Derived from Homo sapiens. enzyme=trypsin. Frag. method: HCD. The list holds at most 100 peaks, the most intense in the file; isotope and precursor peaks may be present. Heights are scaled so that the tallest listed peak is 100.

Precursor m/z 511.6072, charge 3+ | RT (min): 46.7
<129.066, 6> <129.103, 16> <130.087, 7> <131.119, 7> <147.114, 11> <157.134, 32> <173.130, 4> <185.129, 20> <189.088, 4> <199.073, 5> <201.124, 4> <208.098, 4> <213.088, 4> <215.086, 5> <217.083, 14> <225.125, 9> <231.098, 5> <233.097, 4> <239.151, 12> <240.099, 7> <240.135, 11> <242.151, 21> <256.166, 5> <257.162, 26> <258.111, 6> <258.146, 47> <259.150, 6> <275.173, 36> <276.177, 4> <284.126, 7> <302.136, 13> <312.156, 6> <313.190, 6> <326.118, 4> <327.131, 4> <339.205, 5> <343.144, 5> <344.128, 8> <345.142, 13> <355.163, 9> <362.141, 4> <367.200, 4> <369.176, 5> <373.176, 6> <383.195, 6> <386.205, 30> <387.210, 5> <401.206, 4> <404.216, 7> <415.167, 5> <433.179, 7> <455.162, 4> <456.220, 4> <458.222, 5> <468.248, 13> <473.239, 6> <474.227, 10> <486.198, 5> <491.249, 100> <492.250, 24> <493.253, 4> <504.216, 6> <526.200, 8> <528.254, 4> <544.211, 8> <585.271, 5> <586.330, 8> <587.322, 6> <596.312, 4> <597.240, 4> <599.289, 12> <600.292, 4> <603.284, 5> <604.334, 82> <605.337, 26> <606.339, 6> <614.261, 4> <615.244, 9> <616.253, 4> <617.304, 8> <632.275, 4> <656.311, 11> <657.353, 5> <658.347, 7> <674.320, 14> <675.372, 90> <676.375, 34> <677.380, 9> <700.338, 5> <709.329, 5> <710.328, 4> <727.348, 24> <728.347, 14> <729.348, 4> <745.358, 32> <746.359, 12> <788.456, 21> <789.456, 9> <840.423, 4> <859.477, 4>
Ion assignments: y4 491.249; y6 675.372; y5 604.334; y2-NH3 258.146; y2 275.173; y6 iso1 676.375; internal AL-CO 157.134; b7 745.358; y3-H2O 386.205; y5 iso1 605.337; y2-H2O 257.162; b7-H2O 727.348; y4 iso1 492.250; b2 242.151; y7 788.456; internal AL 185.129; y1-H2O 129.103; b6 674.320; b7-H2O iso1 728.347; internal SE 217.083; internal SEQ 345.142; internal TEA 302.136; b7 iso1 746.359; b6-H2O 656.311; y1 147.114; y4-NH3 474.227; y6 iso2 677.380; y7 iso1 789.456; b2-NH3 225.125; internal MTE-H2O 344.128; y1-NH3 130.087; y6-NH3 658.347; internal MTEA 433.179; internal EQ-H2O 240.099; y3 404.216; internal TEA-H2O 284.126; y2-NH3 iso1 259.150; internal EQ 258.111; y5 iso2 606.339; y4-H2O 473.239; internal TEAA 373.176; internal TE 231.098; b5 603.284; internal AAL 256.166; y3-H2O iso1 387.210; internal SE-H2O 199.073; internal MT-H2O 215.086; y6-H2O 657.353; b5-H2O 585.271; internal SE-CO 189.088; y4 iso2 493.253; internal MT 233.097; b7-H2O iso2 729.348; internal LS 201.124; internal TE-H2O 213.088; internal LS-CO 173.130; internal MTE 362.141; internal ALSE 401.206; internal SEQ-H2O 327.131; y2 iso1 276.177
Putative IDs:
1. LQMTEAALALSEQK (99%)
Modified residues: none
Molecular formula: C65H113N17O23S
Calculated mass: 1531.7916 Da
Share of listed intensity explained: 80%
Bonds covered: 10 of 13
Taxon: Homo sapiens